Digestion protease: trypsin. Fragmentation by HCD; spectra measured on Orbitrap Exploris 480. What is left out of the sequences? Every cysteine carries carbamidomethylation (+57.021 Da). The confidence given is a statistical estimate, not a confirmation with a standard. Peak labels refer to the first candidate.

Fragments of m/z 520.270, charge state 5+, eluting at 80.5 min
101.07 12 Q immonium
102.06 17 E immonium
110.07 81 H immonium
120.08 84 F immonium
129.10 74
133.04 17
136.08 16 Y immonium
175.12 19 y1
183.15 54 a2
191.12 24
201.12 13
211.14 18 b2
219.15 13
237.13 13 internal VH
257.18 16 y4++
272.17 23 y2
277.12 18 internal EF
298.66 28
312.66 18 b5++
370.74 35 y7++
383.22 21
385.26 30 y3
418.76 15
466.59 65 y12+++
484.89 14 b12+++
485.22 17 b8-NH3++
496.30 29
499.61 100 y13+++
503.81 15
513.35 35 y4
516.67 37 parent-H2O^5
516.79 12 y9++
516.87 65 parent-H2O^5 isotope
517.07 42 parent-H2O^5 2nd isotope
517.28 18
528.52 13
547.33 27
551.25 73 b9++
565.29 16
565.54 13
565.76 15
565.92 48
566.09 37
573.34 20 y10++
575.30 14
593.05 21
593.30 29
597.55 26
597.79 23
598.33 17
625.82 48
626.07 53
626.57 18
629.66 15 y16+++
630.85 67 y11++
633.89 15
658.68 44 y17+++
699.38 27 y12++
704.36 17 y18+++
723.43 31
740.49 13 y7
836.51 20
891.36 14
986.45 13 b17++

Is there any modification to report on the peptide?
None to report.

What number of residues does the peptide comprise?
Its length is 22 residues.

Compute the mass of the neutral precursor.
A neutral mass of 2596.314 Da follows from (m/z − 1.00728) × 5.

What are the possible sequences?
PIEFHSFQDVHDLYEGGIKLPR
Reliability: almost certain, 99%

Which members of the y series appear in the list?
y1, y2, y3, y4, y7, y9, y10, y11, y12, y13, y16, y17 and y18.

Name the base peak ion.
The ion observed at m/z 499.61 is y13+++. It represents the last 13 residues (VHDLYEGGIKLPR), charge 3+.

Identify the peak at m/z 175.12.
The signal at m/z 175.12 corresponds to y1, namely the last residue (R), charge 1+.

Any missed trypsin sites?
The chain stayed uncut after K19, which makes 1.